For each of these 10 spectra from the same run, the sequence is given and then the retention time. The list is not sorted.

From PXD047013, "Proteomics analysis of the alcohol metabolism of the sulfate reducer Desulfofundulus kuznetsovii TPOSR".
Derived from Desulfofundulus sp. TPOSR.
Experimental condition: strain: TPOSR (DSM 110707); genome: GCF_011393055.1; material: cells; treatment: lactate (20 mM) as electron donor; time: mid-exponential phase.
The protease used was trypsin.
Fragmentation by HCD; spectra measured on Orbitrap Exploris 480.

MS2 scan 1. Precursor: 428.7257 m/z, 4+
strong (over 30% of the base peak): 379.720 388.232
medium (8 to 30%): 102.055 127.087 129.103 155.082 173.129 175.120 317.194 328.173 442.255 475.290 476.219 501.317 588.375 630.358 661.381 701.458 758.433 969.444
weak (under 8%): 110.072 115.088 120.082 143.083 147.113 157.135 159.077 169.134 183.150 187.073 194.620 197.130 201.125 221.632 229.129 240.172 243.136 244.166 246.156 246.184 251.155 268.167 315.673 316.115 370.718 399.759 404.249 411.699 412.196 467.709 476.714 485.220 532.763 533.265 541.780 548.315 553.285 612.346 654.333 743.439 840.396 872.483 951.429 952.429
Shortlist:
#1 GRNPQTGEEIEIAAAR 99%
Peaks accounted for: 175.120 (y1), 246.156 (y2), 317.194 (y3), 388.232 (y4), 194.620 (y4++), 501.317 (y5), 630.358 (y6), 743.439 (y7), 872.483 (y8), 328.173 (b3), 553.285 (b5), 654.333 (b6), 840.396 (b8), 969.444 (b9), 485.220 (b9++), 229.129 (y2-NH3), 612.346 (y6-H2O), 411.699 (b8-H2O++), 412.196 (b8-NH3++), 951.429 (b9-H2O), 952.429 (b9-NH3), 476.219 (b9-H2O++), 476.714 (b9-NH3++), 532.763 (b10-H2O++), 316.115 (int(GEE)), 102.055 (imm(E))
Likely also present: GPILASAVK (2+), giving 147.113 (y1), 155.082 (b2), 246.184 (y2), 268.167 (b3), 404.249 (y4), 475.290 (y5), 588.375 (y6), 701.458 (y7)
tR = 17.5 min

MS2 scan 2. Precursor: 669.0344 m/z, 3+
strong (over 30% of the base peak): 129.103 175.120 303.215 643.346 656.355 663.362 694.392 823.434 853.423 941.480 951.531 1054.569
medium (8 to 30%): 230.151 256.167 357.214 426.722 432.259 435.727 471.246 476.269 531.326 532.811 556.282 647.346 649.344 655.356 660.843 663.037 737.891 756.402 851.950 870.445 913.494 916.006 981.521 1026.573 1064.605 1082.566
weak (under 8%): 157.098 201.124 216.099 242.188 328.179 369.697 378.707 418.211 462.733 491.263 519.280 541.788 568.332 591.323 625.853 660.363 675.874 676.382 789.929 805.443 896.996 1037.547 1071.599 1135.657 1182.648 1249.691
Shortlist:
#1 GRNVEVTNALKEYVEKR 99%
Peaks accounted for: 175.120 (y1), 303.215 (y2), 432.259 (y3), 531.326 (y4), 694.392 (y5), 823.434 (y6), 951.531 (y7), 476.269 (y7++), 1064.605 (y8), 532.811 (y8++), 1135.657 (y9), 568.332 (y9++), 1249.691 (y10), 675.874 (y11++), 789.929 (y13++), 328.179 (b3), 556.282 (b5), 655.356 (b6), 756.402 (b7), 378.707 (b7++), 870.445 (b8), 435.727 (b8++), 941.480 (b9), 471.246 (b9++), 1054.569 (b10), 1182.648 (b11), 656.355 (b12++), 737.891 (b13++), 851.950 (b15++), 916.006 (b16++), 676.382 (y5-H2O), 369.697 (b7-H2O++), 853.423 (b8-NH3), 426.722 (b8-H2O++), 462.733 (b9-NH3++), 1037.547 (b10-NH3), 519.280 (b10-NH3++), 647.346 (b12-H2O++), 913.494 (a9), 1026.573 (a10), 663.037 (precursor-H2O+++), 663.362 (precursor-NH3+++), 201.124 (int(VT)), 216.099 (int(TN)), 242.188 (int(LK)), 357.214 (int(VEK))
tR = 22.8 min

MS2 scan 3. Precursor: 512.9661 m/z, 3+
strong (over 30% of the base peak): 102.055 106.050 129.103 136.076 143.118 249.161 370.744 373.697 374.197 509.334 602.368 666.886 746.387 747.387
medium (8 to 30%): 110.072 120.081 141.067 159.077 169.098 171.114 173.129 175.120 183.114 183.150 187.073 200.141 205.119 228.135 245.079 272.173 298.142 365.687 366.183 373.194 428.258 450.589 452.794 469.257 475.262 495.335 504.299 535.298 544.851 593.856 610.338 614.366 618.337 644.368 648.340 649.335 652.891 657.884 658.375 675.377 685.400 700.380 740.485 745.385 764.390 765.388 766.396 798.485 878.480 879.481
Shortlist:
#1 KKLGHLLNIADEVS 99%
Peaks accounted for: 106.050 (y1), 205.119 (y2), 129.103 (b2++), 452.794 (b8++), 509.334 (b9++), 544.851 (b10++), 602.368 (b11++), 666.886 (b12++), 593.856 (b11-NH3++), 657.884 (b12-H2O++), 658.375 (b12-NH3++), 102.055 (imm(E)), 110.072 (imm(H))
tR = 22.8 min

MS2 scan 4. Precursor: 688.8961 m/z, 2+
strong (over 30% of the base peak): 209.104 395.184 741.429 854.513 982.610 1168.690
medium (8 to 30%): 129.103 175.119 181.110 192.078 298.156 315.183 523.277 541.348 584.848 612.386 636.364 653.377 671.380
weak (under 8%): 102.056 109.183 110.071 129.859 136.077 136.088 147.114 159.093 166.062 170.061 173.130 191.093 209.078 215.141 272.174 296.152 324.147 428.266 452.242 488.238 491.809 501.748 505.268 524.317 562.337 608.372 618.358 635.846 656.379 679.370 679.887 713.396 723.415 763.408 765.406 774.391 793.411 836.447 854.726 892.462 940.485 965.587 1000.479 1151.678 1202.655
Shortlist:
#1 AHWKIEAPGLVR 99%
Peaks accounted for: 175.119 (y1), 541.348 (y5), 612.386 (y6), 741.429 (y7), 854.513 (y8), 982.610 (y9), 491.809 (y9++), 1168.690 (y10), 584.848 (y10++), 653.377 (y11++), 209.104 (b2), 395.184 (b3), 523.277 (b4), 636.364 (b5), 765.406 (b6), 836.447 (b7), 524.317 (y5-NH3), 723.415 (y7-H2O), 965.587 (y9-NH3), 191.093 (b2-H2O), 505.268 (b4-H2O), 618.358 (b5-H2O), 181.110 (a2), 608.372 (a5), 679.887 (precursor-H2O++), 296.152 (int(HW-CO)), 315.183 (int(WK)), 324.147 (int(HW)), 428.266 (int(WKI)), 452.242 (int(HWK)), 102.056 (imm(E)), 110.071 (imm(H)), 159.093 (imm(W))
tR = 22.8 min

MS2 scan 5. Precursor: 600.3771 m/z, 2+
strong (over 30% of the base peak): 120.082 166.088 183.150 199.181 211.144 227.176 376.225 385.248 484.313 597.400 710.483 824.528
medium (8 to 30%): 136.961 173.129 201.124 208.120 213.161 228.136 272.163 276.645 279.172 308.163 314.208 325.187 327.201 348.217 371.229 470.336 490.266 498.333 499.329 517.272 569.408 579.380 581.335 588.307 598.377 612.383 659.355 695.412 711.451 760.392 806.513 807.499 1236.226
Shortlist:
#1 LITGLVINPLF 99%
Peaks accounted for: 166.088 (y1), 279.172 (y2), 376.225 (y3), 490.266 (y4), 227.176 (b2), 385.248 (b4), 498.333 (b5), 597.400 (b6), 710.483 (b7), 824.528 (b8), 579.380 (b6-H2O), 806.513 (b8-H2O), 807.499 (b8-NH3), 199.181 (a2), 470.336 (a5), 569.408 (a6), 183.150 (int(PL-CO)), 211.144 (int(PL)), 213.161 (int(LV)), 228.136 (int(IN)), 272.163 (int(ITG)), 325.187 (int(INP)), 371.229 (int(TGLV)), 120.082 (imm(F))
tR = 55.3 min

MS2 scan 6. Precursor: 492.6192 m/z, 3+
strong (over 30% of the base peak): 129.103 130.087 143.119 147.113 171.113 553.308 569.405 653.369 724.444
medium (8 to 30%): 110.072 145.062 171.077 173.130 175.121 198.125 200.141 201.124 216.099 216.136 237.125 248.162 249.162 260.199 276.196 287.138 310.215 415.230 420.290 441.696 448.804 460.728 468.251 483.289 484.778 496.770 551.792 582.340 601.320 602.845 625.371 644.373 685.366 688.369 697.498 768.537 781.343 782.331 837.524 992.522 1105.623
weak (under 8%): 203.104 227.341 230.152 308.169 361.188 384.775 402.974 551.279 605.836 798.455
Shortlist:
#1 AVTVIGHLKGHDTK 99%
Peaks accounted for: 147.113 (y1), 248.162 (y2), 685.366 (y6), 798.455 (y7), 468.251 (y8++), 992.522 (y9), 496.770 (y9++), 1105.623 (y10), 553.308 (y10++), 602.845 (y11++), 653.369 (y12++), 171.113 (b2), 129.103 (y1-H2O), 130.087 (y1-NH3), 230.152 (y2-H2O), 644.373 (y12-H2O++), 605.836 (b12-H2O++), 143.119 (a2), 110.072 (imm(H))
Likely also present: SGAAKPIVLK (2+), giving 145.062 (b2), 216.099 (b3), 260.199 (y2), 287.138 (b4), 415.230 (b5), 569.405 (y5), 625.371 (b7), 697.498 (y6), 768.537 (y7), 837.524 (b9)
tR = 11.5 min

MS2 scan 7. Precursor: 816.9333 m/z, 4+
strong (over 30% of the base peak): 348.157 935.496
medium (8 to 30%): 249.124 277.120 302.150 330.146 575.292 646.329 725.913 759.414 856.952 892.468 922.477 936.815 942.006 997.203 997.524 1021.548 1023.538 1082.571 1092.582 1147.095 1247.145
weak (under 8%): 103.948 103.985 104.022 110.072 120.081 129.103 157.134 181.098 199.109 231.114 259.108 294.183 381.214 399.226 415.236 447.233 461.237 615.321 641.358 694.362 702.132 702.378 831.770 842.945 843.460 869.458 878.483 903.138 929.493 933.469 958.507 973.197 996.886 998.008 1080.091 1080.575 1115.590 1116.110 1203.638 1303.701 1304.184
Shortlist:
#1 EFALPTLSIEGLKSLYDTGHAVYLAGAGNTR 99%
Peaks accounted for: 447.233 (y4), 575.292 (y6), 646.329 (y7), 759.414 (y8), 922.477 (y9), 1021.548 (y10), 1092.582 (y11), 615.321 (y12++), 694.362 (y14++), 933.469 (y18++), 997.524 (y19++), 1082.571 (y21++), 1147.095 (y22++), 1203.638 (y23++), 1247.145 (y24++), 831.770 (y24+++), 1303.701 (y25++), 869.458 (y25+++), 903.138 (y26+++), 935.496 (y27+++), 973.197 (y28+++), 277.120 (b2), 348.157 (b3), 461.237 (b4), 259.108 (b2-H2O), 330.146 (b3-H2O), 249.124 (a2), 181.098 (int(PT-H2O)), 199.109 (int(PT)), 399.226 (int(PTLS)), 641.358 (int(PTLSIE)), 110.072 (imm(H)), 120.081 (imm(F))
tR = 49.6 min

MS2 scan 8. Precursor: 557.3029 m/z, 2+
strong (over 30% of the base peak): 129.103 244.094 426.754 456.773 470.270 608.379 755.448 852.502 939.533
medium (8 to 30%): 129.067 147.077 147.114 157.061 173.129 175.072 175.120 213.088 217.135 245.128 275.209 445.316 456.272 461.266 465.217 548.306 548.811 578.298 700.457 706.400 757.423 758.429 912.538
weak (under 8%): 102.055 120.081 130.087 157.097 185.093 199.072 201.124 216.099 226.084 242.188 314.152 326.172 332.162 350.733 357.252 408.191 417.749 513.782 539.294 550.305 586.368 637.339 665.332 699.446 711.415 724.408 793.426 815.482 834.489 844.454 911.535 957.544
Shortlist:
#1 SSSPFYGLKK 99%
Peaks accounted for: 147.114 (y1), 275.209 (y2), 445.316 (y4), 608.379 (y5), 755.448 (y6), 852.502 (y7), 426.754 (y7++), 939.533 (y8), 470.270 (y8++), 513.782 (y9++), 175.072 (b2), 129.103 (y1-H2O), 130.087 (y1-NH3), 461.266 (y8-H2O++), 157.061 (b2-H2O), 244.094 (b3-H2O), 147.077 (a2), 157.097 (int(SP-CO)), 185.093 (int(SP)), 217.135 (int(PF-CO)), 242.188 (int(LK)), 245.128 (int(PF)), 314.152 (int(SPF-H2O)), 332.162 (int(SPF)), 408.191 (int(PFY)), 465.217 (int(PFYG)), 578.298 (int(PFYGL)), 706.400 (int(PFYGLK)), 120.081 (imm(F))
tR = 17.2 min

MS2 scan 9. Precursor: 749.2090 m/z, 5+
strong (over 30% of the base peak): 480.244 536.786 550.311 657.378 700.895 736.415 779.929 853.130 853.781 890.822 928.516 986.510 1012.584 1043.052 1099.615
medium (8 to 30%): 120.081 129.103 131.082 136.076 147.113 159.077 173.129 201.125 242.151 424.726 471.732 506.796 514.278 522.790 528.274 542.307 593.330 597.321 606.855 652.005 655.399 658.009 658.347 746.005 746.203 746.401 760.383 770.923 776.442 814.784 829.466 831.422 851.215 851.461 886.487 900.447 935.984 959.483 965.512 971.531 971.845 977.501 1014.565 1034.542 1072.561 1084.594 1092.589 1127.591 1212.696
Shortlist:
#1 SLKHMYAQIIDDERGITLVSASTLSPELREQLK 99%
Peaks accounted for: 147.113 (y1), 1012.584 (y8), 506.796 (y8++), 1099.615 (y9), 550.311 (y9++), 1212.696 (y10), 606.855 (y10++), 657.378 (y11++), 700.895 (y12++), 736.415 (y13++), 779.929 (y14++), 829.466 (y15++), 776.442 (y21+++), 814.784 (y22+++), 853.130 (y23+++), 890.822 (y24+++), 928.516 (y25+++), 201.125 (b2), 597.321 (b5), 760.383 (b6), 831.422 (b7), 959.483 (b8), 480.244 (b8++), 1072.561 (b9), 536.786 (b9++), 593.330 (b10++), 935.984 (b16++), 986.510 (b17++), 658.009 (b17+++), 1043.052 (b18++), 1092.589 (b19++), 129.103 (y1-H2O), 655.399 (y5-H2O), 770.923 (y14-H2O++), 471.732 (b8-NH3++), 528.274 (b9-NH3++), 977.501 (b17-H2O++), 1034.542 (b18-NH3++), 1127.591 (b20-NH3++), 173.129 (a2), 131.082 (int(SA-CO)), 159.077 (int(SA)), 242.151 (int(QI)), 136.076 (imm(Y)), 658.347 (b17+++ isotope)
tR = 38.9 min

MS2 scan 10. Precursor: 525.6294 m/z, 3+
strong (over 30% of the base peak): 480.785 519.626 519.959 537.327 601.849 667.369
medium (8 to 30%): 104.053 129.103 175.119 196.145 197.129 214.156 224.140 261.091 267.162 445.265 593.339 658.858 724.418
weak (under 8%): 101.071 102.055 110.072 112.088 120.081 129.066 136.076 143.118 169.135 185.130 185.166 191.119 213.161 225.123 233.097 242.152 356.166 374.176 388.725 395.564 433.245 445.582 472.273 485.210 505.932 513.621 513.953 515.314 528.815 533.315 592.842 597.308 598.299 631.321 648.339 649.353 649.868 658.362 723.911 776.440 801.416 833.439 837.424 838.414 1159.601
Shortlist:
#1 QIMELALKDTTRR 99%
Peaks accounted for: 175.119 (y1), 533.315 (y4), 267.162 (y4++), 648.339 (y5), 776.440 (y6), 388.725 (y6++), 445.265 (y7++), 480.785 (y8++), 537.327 (y9++), 601.849 (y10++), 667.369 (y11++), 723.911 (y12++), 242.152 (b2), 631.321 (y5-NH3), 472.273 (y8-NH3++), 528.815 (y9-NH3++), 592.842 (y10-H2O++), 593.339 (y10-NH3++), 658.362 (y11-H2O++), 658.858 (y11-NH3++), 224.140 (b2-H2O), 225.123 (b2-NH3), 356.166 (b3-NH3), 485.210 (b4-NH3), 597.308 (b5-H2O), 598.299 (b5-NH3), 101.071 (a1), 214.156 (a2), 519.626 (precursor-H2O+++), 519.959 (precursor-NH3+++), 185.130 (int(LA)), 233.097 (int(ME-CO)), 261.091 (int(ME)), 374.176 (int(IME)), 102.055 (imm(E)), 104.053 (imm(M)), 112.088 (imm(R-NH3)), 724.418 (y12++ isotope)
tR = 20.9 min